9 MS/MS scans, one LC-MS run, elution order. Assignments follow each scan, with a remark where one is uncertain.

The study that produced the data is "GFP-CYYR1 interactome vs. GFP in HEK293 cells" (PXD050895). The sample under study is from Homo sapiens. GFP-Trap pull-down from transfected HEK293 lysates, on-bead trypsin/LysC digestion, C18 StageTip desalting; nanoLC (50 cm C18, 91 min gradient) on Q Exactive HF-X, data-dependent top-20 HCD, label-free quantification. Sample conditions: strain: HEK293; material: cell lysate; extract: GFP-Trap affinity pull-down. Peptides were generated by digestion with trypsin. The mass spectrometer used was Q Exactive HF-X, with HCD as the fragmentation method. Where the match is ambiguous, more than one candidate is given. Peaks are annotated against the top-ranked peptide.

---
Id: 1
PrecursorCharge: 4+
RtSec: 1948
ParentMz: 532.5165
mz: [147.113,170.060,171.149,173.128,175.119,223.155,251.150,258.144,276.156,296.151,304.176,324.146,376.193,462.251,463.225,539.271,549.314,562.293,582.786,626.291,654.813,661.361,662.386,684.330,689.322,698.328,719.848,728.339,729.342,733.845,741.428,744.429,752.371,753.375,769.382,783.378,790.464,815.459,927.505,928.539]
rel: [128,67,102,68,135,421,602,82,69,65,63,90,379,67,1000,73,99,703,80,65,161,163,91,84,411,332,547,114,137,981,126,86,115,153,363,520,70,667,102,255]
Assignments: 175.12 y1; 376.19 y4; 463.23 y5; 562.29 y6; 661.36 y7; 539.27 b12++; 582.79 b13++; 654.81 b15++; 698.33 b16++; 733.85 b17++; 783.38 b18++; 689.32 b16-H2O++; 258.14 internal-SAV
What it could be:
1) GRGGGGGGFR[Methyl]GFSSGSAVVSGGSR [20%]
2) GR[Methyl]GGGGGGFRGFSSGSAVVSGGSR [15%]
Localization is not certain.

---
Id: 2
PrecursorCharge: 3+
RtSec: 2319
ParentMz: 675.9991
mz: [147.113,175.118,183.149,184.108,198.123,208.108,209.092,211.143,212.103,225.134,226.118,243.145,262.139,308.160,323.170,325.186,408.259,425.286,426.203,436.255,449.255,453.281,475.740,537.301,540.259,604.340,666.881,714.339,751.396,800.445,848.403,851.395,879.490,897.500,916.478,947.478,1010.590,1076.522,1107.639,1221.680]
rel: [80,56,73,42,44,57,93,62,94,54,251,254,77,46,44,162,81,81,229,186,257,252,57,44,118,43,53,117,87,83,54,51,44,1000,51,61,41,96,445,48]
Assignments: 175.12 y1; 604.34 y5; 848.40 y7; 947.48 y8; 1076.52 y9; 714.34 b6; 851.40 b7; 426.20 b7++; 475.74 b8++; 540.26 b9++; 243.15 y4-H2O++; 184.11 b3-H2O++
What it could be:
1) RDLEAEHVEVEDTTLNR [90%]
Mass error: -0.4 ppm
Order not fixed by the main ion series: R1-E6, E11-D12, T13-N16

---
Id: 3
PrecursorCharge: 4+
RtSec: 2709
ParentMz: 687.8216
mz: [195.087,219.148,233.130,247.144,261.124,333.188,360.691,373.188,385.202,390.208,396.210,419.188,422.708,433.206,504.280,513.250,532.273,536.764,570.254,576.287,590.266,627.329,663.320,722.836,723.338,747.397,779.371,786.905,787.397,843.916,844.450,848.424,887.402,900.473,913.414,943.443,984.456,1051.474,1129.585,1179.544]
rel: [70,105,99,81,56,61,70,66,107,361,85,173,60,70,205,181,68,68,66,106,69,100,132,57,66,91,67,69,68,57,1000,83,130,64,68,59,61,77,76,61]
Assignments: no assignments
What it could be: no peptide assigned

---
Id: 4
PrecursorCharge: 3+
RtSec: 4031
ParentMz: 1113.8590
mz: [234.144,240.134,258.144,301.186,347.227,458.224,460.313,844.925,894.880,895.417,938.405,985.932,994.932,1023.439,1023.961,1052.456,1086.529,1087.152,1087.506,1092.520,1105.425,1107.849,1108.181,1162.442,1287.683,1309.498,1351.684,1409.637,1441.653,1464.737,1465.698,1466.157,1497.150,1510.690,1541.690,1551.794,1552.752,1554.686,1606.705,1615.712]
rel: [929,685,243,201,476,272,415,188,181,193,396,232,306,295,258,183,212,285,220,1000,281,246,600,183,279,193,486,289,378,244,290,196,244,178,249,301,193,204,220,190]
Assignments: 234.14 y2; 347.23 y3; 460.31 y4; 1351.68 y15; 1464.74 y16; 1551.79 y17; 844.93 y18++; 1541.69 y31++; 258.14 b2; 1105.43 b10; 1162.44 b11; 1309.50 b12; 894.88 b16++; 938.41 b17++; 994.93 b18++; 1023.44 b19++; 1497.15 b30++; 1287.68 y15-CH4SO; 240.13 b2-H2O; 985.93 b18-H2O++; 1092.52 precursor-CH4SO+++; 1107.85 precursor-H2O+++; 1108.18 precursor-NH3+++
What it could be:
1) KESESCD[Dehydrated]CLQGFQLTHSLGGGTGSGM[Oxidation]GTLLISK [10%]
2) KES[Dehydrated]ESCDCLQGFQLTHSLGGGTGSGM[Oxidation]GTLLISK [10%]
3) KESES[Dehydrated]CDCLQGFQLTHSLGGGTGSGM[Oxidation]GTLLISK [10%]
4) KESE[Dehydrated]SCDCLQGFQLTHSLGGGTGSGM[Oxidation]GTLLISK [10%]
Localization is not certain.

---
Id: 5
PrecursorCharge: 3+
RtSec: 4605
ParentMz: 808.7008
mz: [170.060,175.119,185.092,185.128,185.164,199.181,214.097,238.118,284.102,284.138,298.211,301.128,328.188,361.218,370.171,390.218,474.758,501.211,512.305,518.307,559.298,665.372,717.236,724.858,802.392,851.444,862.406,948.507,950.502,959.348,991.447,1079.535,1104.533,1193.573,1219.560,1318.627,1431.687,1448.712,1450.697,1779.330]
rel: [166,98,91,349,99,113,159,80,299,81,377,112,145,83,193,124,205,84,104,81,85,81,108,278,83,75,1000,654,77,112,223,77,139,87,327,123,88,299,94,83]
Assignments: 390.22 y3; 518.31 y4; 665.37 y5; 851.44 y6; 948.51 y7; 474.76 y7++; 1079.54 y8; 1193.57 y9; 1448.71 y12; 724.86 y12++; 301.13 b2; 1431.69 y12-NH3; 284.10 b2-NH3; 717.24 b6-NH3; 959.35 b8-NH3; 370.17 internal-PSAN; 501.21 internal-PSANM; 559.30 internal-PWFK
What it could be:
1) WNGDNM[Oxidation]LEPSANMPWFKGWK [90%]
Mass error: -0.9 ppm
Order not fixed by the main ion series: W1-N2, G3-E8, P9-A11, G18-K20

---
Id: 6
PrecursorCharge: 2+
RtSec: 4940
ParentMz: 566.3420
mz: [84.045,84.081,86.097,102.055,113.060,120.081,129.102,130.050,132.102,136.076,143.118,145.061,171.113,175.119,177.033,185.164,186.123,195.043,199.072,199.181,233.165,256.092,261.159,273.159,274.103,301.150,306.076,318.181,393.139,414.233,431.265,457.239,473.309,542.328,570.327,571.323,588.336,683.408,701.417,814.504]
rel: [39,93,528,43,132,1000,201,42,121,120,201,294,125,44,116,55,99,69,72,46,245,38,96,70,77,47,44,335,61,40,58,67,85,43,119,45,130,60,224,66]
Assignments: 132.10 y1; 473.31 y5; 588.34 y6; 701.42 y7; 814.50 y8; 171.11 b2; 318.18 b3; 431.27 b4; 570.33 y6-H2O; 683.41 y7-H2O; 414.23 b8-NH3++; 143.12 a2; 186.12 internal-GK; 233.17 internal-LF-CO; 261.16 internal-LF; 301.15 internal-DGK; 84.08 K-NH3 immonium; 86.10 L/I immonium; 120.08 F immonium
What it could be:
1) GLFIIDGKGVL [99%]
Mass error: -0.4 ppm
Order not fixed by the main ion series: G1-L2, G7-V10

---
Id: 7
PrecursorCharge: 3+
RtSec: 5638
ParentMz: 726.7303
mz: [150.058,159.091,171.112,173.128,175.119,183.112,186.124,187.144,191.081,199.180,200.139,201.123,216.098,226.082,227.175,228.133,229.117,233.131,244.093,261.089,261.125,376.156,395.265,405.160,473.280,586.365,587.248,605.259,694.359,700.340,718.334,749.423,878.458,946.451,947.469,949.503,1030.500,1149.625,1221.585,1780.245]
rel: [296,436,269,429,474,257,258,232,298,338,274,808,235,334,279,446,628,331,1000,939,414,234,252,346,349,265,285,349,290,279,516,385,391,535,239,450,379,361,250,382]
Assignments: 175.12 y1; 473.28 y4; 586.37 y5; 749.42 y6; 878.46 y7; 949.50 y8; 1149.63 y10; 228.13 b2; 200.14 a2; 216.10 internal-GSA
What it could be:
1) QVTITGSAASISLAQ[Deamidated]YLINAR [90%]
Mass error: -0.1 ppm
Order not fixed by the main ion series: Q1-V2, T3-I11, S12-L13, I18-A20

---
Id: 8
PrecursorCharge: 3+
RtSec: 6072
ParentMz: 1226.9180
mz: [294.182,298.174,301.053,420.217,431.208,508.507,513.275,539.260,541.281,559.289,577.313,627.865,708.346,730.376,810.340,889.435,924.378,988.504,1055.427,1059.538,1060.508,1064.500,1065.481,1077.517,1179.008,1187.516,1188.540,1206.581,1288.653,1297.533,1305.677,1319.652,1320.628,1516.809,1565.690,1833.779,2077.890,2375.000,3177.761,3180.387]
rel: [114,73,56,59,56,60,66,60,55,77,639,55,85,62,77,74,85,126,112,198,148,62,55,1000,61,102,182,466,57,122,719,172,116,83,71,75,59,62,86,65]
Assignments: 294.18 y2; 577.31 y4; 708.35 y5; 1077.52 y9; 539.26 y9++; 1206.58 y10; 1319.65 y11; 1833.78 y16; 1187.52 y21++; 889.44 b8; 988.50 b9; 1059.54 b10; 1305.68 b12; 1060.51 y9-NH3; 1188.54 y10-H2O; 1179.01 y21-NH3++; 559.29 b5-NH3; 1288.65 b12-NH3; 298.17 internal-PIS; 431.21 internal-PWF
What it could be:
1) KIGYNPDTVAFVPISGWN[Ammonia-loss]GDNMLEPSANMPWFK [20%]
2) KIGYNPDTVAFVPISGWNGDN[Ammonia-loss]MLEPSANMPWFK [20%]
Localization is not certain.

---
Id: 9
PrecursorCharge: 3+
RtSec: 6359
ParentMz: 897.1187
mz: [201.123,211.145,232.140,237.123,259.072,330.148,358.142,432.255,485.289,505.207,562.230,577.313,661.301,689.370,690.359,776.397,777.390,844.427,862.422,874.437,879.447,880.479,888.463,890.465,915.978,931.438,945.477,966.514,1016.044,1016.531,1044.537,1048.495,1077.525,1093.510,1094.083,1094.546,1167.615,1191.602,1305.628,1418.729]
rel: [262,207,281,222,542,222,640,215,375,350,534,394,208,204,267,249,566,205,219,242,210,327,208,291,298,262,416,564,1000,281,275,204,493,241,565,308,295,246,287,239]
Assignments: 232.14 y2; 432.26 y4; 862.42 y8; 1048.50 y9; 844.43 y8-H2O; 237.12 a2; 890.47 precursor-H2O+++
What it could be:
1) TYVYVLTVTELLEDWEDSVSIGR picked at isotope +2 [50%]